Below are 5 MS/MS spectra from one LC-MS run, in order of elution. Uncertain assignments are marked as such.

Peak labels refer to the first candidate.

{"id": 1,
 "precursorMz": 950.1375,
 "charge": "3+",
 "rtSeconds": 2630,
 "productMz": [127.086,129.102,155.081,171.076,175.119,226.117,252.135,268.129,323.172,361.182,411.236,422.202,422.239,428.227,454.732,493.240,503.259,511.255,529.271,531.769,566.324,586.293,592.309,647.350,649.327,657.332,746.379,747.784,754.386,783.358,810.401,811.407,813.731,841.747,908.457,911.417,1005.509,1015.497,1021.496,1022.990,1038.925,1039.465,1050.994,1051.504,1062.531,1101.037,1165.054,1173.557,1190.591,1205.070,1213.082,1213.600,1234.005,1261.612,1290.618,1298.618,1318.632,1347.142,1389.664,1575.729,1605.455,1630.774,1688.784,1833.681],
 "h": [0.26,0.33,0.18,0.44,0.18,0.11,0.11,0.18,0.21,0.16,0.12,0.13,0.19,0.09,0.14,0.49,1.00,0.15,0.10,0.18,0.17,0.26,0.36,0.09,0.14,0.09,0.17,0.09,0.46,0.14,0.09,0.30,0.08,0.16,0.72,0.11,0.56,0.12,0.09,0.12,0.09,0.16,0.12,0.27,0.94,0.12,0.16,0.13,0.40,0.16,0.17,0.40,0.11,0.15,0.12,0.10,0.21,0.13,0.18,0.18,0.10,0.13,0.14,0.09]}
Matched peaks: y1 (175.119)
Likeliest peptide: (+43.01)-QGRDGKSGPPGAPGPPGTQGPPGAPGTPRR with an M+1 precursor
Confidence: 0.35
Alternative assignments: (+43.01)-QGRDGKSGPPGAPGPPGTQ(+0.98)GPPGAPGTPRR (0.20); EGYVPSNFVARVESLEMERWFFR (0.05)

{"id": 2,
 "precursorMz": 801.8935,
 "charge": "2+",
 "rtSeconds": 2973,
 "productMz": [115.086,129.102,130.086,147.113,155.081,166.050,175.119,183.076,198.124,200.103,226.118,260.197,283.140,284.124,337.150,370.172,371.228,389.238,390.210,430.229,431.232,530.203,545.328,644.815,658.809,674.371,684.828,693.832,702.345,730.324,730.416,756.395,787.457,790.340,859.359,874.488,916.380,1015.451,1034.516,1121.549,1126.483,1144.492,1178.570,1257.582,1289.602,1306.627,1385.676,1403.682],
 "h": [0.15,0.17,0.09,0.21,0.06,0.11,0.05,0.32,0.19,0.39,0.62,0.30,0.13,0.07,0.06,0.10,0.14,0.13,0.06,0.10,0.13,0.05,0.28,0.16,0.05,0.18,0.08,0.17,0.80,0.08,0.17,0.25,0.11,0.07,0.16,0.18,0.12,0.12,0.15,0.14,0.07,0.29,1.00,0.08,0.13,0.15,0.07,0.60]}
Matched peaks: y1 (147.113), y2 (260.197), y3 (389.238), y5 (545.328), y6 (674.371), y7 (787.457), y8 (874.488), y9 (1034.516), y10 (1121.549), y11 (1178.570), y12 (1306.627), y13 (1403.682), y13++ (702.345), y1-H2O (129.102), y1-NH3 (130.086), y3-H2O (371.228), y12-NH3 (1289.602), y12-H2O++ (644.815), y13-H2O (1385.676), y13-NH3++ (693.832), int PQ-CO (198.124), int PQ (226.118), int PQG (283.140), int PQGS (370.172), int PQGSC(+57.02) (530.203)
Likeliest peptide: (+43.01)-RPQGSC(+57.02)SLEGVEIK
Confidence: 0.90
Alternative assignments: none
Protein: Complement factor B (CFB, P00751)
Residues: 32-45

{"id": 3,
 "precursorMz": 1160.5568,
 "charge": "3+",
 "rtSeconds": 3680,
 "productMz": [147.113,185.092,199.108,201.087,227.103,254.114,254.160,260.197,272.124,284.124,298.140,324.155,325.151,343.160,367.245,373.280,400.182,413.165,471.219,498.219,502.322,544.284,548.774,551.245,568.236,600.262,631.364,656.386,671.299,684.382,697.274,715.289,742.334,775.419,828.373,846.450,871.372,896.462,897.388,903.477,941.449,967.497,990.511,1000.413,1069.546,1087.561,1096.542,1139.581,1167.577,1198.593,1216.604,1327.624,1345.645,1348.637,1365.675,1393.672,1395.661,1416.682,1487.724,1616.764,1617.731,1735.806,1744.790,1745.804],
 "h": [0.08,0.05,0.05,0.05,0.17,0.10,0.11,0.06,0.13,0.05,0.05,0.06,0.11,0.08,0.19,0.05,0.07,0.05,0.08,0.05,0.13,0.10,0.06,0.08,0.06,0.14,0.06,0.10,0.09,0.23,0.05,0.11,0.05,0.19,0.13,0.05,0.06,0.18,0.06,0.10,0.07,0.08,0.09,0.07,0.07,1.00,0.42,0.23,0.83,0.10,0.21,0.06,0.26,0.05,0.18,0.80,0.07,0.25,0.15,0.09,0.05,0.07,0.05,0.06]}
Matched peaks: y1 (147.113), y2 (260.197), y3 (373.280), y4 (502.322), y5 (631.364), y7 (775.419), y8 (846.450), y9 (903.477), y10 (990.511), y11 (1087.561), y11++ (544.284), y12 (1216.604), y13 (1345.645), y14 (1416.682), y15 (1487.724), y16 (1616.764), b2 (254.160), b3 (367.245), b6 (684.382), b8 (896.462), b9 (967.497), b10 (1096.542), b10++ (548.774), b11 (1167.577), b13 (1393.672), y11-H2O (1069.546), y12-H2O (1198.593), y13-H2O (1327.624), a6 (656.386), a11 (1139.581), a13 (1365.675), int PS (185.092), int PE-CO (199.108), int AE (201.087), int PE (227.103), int AEA-H2O (254.114), int AEA (272.124), int PDA (284.124), int EAP (298.140), int PEP (324.155), int PSSA (343.160), int PSSAG (400.182), int PDAE (413.165), int PSSAGA (471.219), int PEPSS (498.219)
Likeliest peptide: RPLPGYPDAEAPEPSSAGAQ(+0.98)AAEEPSGAGSEELIK
Confidence: 0.65
Alternative assignments: RPLPGYPDAEAPEPSSAGAQAAEEPSGAGSEELIK with an M+1 precursor (0.35)
The extra dalton could be deamidation or an isotope peak.
Protein: Caveolae-associated protein 1 (CAVIN1, Q6NZI2)
Residues: 11-45

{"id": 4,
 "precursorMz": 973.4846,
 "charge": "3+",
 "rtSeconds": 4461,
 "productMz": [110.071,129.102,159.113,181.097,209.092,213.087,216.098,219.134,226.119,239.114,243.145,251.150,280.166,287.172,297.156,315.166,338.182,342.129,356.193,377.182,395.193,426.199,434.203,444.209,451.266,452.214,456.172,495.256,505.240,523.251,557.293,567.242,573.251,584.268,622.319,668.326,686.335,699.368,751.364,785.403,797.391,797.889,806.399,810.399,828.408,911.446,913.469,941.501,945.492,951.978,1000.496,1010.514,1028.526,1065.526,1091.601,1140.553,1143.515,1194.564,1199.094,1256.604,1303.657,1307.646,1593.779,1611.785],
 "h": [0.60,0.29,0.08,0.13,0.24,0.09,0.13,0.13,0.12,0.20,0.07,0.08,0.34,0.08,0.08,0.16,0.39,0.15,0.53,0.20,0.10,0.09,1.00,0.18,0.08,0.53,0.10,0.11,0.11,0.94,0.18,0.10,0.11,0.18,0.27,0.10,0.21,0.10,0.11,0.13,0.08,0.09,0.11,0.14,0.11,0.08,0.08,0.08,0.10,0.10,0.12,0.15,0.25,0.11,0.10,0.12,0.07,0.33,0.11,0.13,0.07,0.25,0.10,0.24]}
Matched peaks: y2 (219.134), y3 (356.193), y6 (699.368), y7 (828.408), y8 (941.501), y9 (1028.526), y14 (1611.785), y14++ (806.399), b2 (209.092), b4 (395.193), b5 (452.214), b6 (523.251), b7 (622.319), b8 (751.364), b11 (1065.526), b12 (1194.564), b13 (1307.646), y3-H2O (338.182), y4-H2O (451.266), y7-H2O (810.399), y9-H2O (1010.514), y14-H2O (1593.779), y14-H2O++ (797.391), y14-NH3++ (797.889), y20-NH3++ (1140.553), b4-H2O (377.182), b5-H2O (434.203), b6-H2O (505.240), a2 (181.097), a3 (280.166), a6 (495.256), int PD (213.087), int SGA (216.098), int HT (239.114), int NK (243.145), int LH (251.150), int EGK-H2O (297.156), int EGK (315.166), int PDE (342.129), int EGKE (444.209), int PDEN (456.172), int PDENK (584.268), immonium H (110.071)
Likeliest peptide: (-17.03)-QPVSGAVEGKEELPDENKSLEETLHTV
Confidence: 0.99
Alternative assignments: none
Protein: Caveolae-associated protein 2 (CAVIN2, O95810)
Residues: 174-200

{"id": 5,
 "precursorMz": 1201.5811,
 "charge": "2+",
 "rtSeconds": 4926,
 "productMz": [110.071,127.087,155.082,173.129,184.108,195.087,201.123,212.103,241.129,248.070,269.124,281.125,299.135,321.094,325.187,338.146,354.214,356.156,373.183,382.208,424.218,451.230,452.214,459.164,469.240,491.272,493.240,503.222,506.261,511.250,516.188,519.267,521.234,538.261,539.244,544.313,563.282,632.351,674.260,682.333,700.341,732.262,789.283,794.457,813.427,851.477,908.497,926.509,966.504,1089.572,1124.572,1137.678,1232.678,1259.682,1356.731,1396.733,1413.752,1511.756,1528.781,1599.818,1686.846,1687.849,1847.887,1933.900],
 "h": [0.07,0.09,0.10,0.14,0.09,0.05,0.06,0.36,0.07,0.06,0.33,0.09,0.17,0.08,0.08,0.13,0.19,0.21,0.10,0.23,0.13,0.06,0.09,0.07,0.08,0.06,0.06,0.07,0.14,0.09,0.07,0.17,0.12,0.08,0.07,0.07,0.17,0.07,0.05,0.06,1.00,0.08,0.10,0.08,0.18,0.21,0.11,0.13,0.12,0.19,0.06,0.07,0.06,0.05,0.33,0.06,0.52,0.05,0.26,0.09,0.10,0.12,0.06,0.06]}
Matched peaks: y4 (506.261), y5 (563.282), y6 (700.341), y7 (813.427), y8 (926.509), y9 (1089.572), y11 (1259.682), y12 (1356.731), y13 (1413.752), y14 (1528.781), y15 (1599.818), y16 (1686.846), y18 (1933.900), b2 (201.123), b5 (469.240), y13-NH3 (1396.733), y14-NH3 (1511.756), b5-H2O (451.230), b5-NH3 (452.214), b6-H2O (538.261), b6-NH3 (539.244), a2 (173.129), int GP-CO (127.087), int GP (155.082), int PN-CO (184.108), int HG (195.087), int PN (212.103), int SC(+57.02) (248.070), int GPN (269.124), int PNS-H2O (281.125), int PNS (299.135), int PNL (325.187), int GPNS (356.156), int LGPN (382.208), int PNSC(+57.02) (459.164), int PGLYL (544.313), immonium H (110.071), y16 iso1 (1687.849)
Likeliest peptide: SLGPNSC(+57.02)SAN(+0.98)GPGLYLIHGPNLY
Confidence: 0.99
Alternative assignments: none
Protein: Hemopexin (HPX, P02790)
Residues: 412-434

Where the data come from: The sample analysed here came from Homo sapiens. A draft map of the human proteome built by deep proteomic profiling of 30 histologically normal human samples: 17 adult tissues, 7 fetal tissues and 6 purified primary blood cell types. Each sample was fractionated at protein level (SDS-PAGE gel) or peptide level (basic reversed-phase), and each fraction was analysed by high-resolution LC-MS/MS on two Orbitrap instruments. Proteins from tissues or cells fractionated by SDS-PAGE (gel bands) or tryptic peptides fractionated by basic pH reversed-phase chromatography; fractions analysed by LC-MS/MS on LTQ Orbitrap Velos or Elite with high-resolution MS and MS/MS. Sample conditions: clinical group: histologically normal; time: adult; material: gallbladder; extract: basic reversed-phase peptide fractionation; method: basic reversed-phase fractionation, LTQ Orbitrap Elite; fraction: 21. Peptide fragmentation: HCD.